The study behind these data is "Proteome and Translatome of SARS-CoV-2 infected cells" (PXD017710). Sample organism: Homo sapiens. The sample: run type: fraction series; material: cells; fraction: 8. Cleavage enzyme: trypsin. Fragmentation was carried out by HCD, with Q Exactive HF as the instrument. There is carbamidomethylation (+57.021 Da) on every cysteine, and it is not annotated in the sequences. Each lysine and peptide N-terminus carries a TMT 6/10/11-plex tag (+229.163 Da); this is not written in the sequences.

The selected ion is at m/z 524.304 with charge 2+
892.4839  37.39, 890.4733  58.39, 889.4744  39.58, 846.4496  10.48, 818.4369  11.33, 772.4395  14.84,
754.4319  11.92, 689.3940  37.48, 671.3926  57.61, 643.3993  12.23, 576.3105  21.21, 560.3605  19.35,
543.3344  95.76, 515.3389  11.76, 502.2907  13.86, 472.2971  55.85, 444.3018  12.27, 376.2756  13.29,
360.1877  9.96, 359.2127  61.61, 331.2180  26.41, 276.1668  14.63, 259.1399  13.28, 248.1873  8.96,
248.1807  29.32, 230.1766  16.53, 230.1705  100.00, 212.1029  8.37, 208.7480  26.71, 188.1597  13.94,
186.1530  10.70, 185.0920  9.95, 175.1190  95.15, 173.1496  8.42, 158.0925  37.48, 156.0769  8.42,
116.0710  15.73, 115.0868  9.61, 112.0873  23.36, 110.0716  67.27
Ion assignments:
175.1190 → y1
276.1668 → y2
576.3105 → y5
689.3940 → y6
359.2127 → b1
472.2971 → b2
543.3344 → b3
671.3926 → b4
772.4395 → b5
158.0925 → y1-NH3
259.1399 → y2-NH3
360.1877 → y3-NH3
754.4319 → b5-H2O
331.2180 → a1
444.3018 → a2
515.3389 → a3
643.3993 → a4
112.0873 → R-NH3 immonium
230.1705 → whole tag
Peptide call: ELAQTTR (prob. 99%)
Modifications: only the fixed ones; Chemical formula: C41[13C]4H79N12[15N]O15; Calculated monoisotopic mass: 1046.5923 Da; Explained intensity: 62%; Cleavages seen: 6 of 6; Observed mass: 1046.593 Da; Residues the ladder does not order: none